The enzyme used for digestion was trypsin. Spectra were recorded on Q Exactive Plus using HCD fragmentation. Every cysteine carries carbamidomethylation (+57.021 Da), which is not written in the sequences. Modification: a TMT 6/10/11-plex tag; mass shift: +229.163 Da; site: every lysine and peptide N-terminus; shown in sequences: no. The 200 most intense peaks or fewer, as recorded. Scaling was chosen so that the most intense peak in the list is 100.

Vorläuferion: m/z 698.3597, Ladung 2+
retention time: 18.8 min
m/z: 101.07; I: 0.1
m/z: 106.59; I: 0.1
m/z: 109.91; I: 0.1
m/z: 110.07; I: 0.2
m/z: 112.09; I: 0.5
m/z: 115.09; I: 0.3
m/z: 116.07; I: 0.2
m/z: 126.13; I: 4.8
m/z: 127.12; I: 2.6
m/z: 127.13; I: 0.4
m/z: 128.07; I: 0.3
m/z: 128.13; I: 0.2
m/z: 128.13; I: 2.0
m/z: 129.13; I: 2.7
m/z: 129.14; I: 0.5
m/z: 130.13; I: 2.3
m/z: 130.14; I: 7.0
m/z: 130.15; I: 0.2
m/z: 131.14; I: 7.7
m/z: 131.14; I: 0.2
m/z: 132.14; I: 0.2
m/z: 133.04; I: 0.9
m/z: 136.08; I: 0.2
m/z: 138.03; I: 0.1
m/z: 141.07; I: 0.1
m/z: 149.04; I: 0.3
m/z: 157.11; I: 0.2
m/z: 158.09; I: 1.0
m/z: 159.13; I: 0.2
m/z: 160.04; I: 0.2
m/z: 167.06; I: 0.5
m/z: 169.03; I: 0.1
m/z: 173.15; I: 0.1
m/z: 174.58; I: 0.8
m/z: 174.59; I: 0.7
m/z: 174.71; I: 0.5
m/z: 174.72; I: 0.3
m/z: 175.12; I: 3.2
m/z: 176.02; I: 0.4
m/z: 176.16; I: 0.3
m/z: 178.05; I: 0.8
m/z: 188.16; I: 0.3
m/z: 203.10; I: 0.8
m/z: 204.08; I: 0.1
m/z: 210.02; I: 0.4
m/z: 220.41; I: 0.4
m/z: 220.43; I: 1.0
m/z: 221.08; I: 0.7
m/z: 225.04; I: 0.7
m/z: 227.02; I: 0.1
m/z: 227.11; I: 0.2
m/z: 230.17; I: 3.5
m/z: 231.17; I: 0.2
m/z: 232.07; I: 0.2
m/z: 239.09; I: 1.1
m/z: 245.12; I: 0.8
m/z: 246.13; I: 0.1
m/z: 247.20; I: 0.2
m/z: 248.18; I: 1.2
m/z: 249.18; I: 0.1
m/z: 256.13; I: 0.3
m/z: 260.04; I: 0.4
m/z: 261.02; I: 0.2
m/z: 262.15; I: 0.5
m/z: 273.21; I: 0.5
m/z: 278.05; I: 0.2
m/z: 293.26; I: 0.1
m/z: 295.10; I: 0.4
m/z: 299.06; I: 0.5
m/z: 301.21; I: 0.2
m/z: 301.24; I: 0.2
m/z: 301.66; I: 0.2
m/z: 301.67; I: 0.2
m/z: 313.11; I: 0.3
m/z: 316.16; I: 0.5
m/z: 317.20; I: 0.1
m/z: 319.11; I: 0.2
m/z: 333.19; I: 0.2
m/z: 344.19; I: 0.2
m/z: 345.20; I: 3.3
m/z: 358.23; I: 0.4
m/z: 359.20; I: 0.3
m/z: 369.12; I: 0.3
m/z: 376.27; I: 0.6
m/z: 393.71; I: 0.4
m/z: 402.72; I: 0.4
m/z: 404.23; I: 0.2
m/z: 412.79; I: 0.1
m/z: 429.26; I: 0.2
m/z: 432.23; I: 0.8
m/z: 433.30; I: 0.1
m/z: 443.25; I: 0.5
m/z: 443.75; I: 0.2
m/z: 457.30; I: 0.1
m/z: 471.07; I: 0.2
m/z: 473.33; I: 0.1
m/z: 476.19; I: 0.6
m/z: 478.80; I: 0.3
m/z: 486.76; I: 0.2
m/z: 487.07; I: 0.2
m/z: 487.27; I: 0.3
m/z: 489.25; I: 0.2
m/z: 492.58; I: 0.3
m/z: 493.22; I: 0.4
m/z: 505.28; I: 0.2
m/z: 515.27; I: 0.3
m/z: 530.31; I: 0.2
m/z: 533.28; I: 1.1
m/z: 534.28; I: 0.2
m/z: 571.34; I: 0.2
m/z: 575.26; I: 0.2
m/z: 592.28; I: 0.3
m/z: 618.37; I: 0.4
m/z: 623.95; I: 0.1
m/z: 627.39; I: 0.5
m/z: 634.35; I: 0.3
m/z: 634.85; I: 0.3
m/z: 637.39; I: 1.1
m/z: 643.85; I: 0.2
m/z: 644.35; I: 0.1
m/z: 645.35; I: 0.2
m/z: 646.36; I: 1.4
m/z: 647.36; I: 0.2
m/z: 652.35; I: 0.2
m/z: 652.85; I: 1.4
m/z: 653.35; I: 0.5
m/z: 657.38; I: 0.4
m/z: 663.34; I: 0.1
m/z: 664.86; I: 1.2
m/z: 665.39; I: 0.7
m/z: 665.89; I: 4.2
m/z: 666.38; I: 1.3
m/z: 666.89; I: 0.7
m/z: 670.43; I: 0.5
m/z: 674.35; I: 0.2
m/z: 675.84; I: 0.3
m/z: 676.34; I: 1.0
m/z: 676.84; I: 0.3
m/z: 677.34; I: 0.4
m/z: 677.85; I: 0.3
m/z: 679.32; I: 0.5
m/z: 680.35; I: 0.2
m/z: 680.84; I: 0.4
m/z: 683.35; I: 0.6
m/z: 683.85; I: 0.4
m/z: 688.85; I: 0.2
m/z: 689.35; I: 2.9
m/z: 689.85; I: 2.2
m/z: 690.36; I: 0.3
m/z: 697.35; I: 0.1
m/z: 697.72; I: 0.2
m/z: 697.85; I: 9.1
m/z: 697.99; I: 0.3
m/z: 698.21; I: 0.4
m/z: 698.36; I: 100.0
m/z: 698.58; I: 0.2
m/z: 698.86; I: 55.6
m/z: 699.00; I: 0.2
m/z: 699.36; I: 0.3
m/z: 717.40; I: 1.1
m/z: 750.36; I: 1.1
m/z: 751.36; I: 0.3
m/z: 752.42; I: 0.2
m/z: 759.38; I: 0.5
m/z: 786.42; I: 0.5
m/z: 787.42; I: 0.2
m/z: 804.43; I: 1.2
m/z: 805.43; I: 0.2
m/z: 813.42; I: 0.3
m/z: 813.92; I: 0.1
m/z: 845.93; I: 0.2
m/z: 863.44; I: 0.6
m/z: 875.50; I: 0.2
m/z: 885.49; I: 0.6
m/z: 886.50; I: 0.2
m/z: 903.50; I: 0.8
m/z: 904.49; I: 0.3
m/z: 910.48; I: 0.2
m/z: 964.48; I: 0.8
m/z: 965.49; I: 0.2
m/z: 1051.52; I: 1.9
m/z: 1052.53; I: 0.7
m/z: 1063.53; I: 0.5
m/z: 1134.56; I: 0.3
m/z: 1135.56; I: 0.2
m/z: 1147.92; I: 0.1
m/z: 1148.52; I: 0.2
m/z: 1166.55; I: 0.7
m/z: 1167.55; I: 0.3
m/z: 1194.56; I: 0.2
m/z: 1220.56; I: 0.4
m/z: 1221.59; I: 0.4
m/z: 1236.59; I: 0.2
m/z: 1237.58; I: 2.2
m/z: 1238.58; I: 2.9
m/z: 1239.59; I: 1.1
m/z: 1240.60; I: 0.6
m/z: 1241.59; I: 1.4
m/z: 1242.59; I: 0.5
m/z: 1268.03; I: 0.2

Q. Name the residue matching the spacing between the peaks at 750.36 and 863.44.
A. The distance between the peaks is 113.08, which fits the residue mass of leucine or isoleucine (L/I), 113.08.

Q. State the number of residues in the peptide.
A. Its length is 11 residues.

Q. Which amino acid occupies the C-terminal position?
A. R (arginine).

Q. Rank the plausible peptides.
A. DSTIASVCASR - 0.99

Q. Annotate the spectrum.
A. 698.36 = prec++; 698.86 = prec++ isotope; 131.14 = reporter ion; 130.14 = reporter ion; 126.13 = reporter ion; 230.17 = whole tag; 345.20 = b1+; 175.12 = y1+; 689.35 = prec-H2O++; 129.13 = reporter ion; 127.12 = reporter ion; 130.13 = reporter ion; 689.85 = prec-H2O++ isotope; 128.13 = reporter ion; 1051.52 = y10+; 646.36 = b4+; 804.43 = b6+; 533.28 = b3+; 717.40 = b5+; 750.36 = y7+; 158.09 = y1-NH3+; 133.04 = immonium C(cam); 245.12 = y2-NH3+; 432.23 = b2+; 903.50 = b7+; 964.48 = y9+; 1052.53 = y10+ isotope; 476.19 = y4-NH3+; 863.44 = y8+; 885.49 = b7-H2O+; 112.09 = immonium R-NH3; 679.32 = y6+; 1063.53 = b8+; 316.16 = y3-NH3+; 262.15 = y2+; 129.14 = reporter ion; 786.42 = b6-H2O+; 1221.59 = b10+; 127.13 = reporter ion; 493.22 = y4+; 618.37 = a4+; 1134.56 = b9+; 592.28 = y5+; 699.36 = prec++ 2nd isotope; 515.27 = b3-H2O+; 751.36 = y7+ isotope; 647.36 = b4+ isotope; 231.17 = whole tag isotope; 333.19 = y3+; 319.11 = int CAS; 404.23 = a2+; 131.14 = reporter ion; 965.49 = y9+ isotope; 534.28 = b3+ isotope; 128.13 = reporter ion; 805.43 = b6+ isotope; 1135.56 = b9+ isotope; 505.28 = a3+; 130.15 = reporter ion; 875.50 = a7+; 132.14 = reporter ion isotope; 787.42 = b6-H2O+ isotope; 157.11 = y1-H2O+; 575.26 = y5-NH3+; 317.20 = a1+; 246.13 = y2-NH3+ isotope
Likely co-fragmented peptide: QASQDGFGK, charge 2, m/z 698.39; its peaks: 376.27 = y1+; 429.26 = b2+; 433.30 = y2+; 637.39 = y4+; 644.35 = b4+; 752.42 = y5+; 759.38 = b5+